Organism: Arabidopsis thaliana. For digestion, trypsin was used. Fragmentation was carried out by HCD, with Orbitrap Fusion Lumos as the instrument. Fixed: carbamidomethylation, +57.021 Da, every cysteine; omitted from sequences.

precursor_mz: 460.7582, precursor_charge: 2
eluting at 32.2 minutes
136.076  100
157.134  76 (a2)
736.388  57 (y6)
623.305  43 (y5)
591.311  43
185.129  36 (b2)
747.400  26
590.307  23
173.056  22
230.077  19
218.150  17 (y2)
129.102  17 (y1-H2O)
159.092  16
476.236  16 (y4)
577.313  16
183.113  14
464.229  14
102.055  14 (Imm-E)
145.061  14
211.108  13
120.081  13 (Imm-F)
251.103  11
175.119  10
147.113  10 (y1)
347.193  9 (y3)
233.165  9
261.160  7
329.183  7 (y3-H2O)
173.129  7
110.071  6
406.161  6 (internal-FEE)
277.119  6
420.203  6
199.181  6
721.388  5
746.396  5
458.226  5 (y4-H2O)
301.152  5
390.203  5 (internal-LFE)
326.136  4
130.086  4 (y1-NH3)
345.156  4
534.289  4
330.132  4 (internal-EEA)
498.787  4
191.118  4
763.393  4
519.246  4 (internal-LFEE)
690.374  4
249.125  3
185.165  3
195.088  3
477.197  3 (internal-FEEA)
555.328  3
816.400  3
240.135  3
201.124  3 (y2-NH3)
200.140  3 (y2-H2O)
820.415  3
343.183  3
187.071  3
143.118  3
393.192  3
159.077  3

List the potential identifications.
#1 ALLFEEAK - confident

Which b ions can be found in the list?
b2.

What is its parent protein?
Uncharacterized protein At5g02240 (At5g02240, Q94EG6), residues 215 to 222; it is shared, with other genes numbering 4.

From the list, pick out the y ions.
y1, y2, y3, y4, y5 and y6.